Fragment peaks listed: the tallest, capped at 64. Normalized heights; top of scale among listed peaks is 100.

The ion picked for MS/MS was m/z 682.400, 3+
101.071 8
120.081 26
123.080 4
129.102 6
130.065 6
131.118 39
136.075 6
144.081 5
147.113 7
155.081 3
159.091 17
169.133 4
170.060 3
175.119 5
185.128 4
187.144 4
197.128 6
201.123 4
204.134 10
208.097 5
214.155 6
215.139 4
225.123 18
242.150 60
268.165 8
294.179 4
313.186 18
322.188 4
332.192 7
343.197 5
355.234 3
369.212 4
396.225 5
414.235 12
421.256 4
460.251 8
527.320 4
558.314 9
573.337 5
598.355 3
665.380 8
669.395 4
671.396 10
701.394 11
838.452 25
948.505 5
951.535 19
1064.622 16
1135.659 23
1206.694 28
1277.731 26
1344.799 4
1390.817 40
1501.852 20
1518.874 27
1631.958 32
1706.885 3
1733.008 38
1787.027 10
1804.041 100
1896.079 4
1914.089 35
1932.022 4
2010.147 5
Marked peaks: {"y1 +K": 147.113, "y2 +G": 204.134, "y3 +Q": 332.192, "y4 +Q": 460.251, "y5 +I": 573.337, "y6 +Q": 701.394, "y7 +H": 838.452, "y8 +L": 951.535, "y9 +L": 1064.622, "y10 +A": 1135.659, "y11 +A": 1206.694, "y12 +A": 1277.731, "y13 +L": 1390.817, "y14 +Q": 1518.874, "y15 +L": 1631.958, "y16 +T": 1733.008, "y17 +A": 1804.041, "b2 +LQ": 242.150, "b3 +A": 313.186, "b4 +T": 414.235, "b5 +L": 527.320, "b13": 1344.799, "y1-H2O": 129.102, "y14-NH3": 1501.852, "y17-NH3": 1787.027, "y18-H2O": 1914.089, "b2-NH3": 225.123, "b4-H2O": 396.225, "a2": 214.155, "int(LA)": 185.128, "int(TL-CO)": 187.144, "int(TL-H2O)": 197.128, "int(TL)": 215.139, "int(TLQ)": 343.197, "int(LQL)": 355.234, "imm Q": 101.071}
Sequences that fit:
1. LQATLQLAAALLHQIQQGK (confidence 0.99)
Modified residues: none | Theoretical neutral mass: 2044.1793 Da | Bond coverage: 17 of 18 | Stretches of unproven order: L1-Q2

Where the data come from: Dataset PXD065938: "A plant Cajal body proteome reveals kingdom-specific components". The sample comes from Nicotiana benthamiana. Conditions of this sample: material: leaf nuclear fractions and isolated Cajal bodies; extract: fluorescence-activated sorted nuclei and particles, crosslink reversed; method: label-free, Orbitrap Exploris 480, top20 HCD; pooled peak list. Cleavage enzyme: trypsin. The peak lists were processed by MaxQuant, which moves fragments of known charge to their 1+ m/z.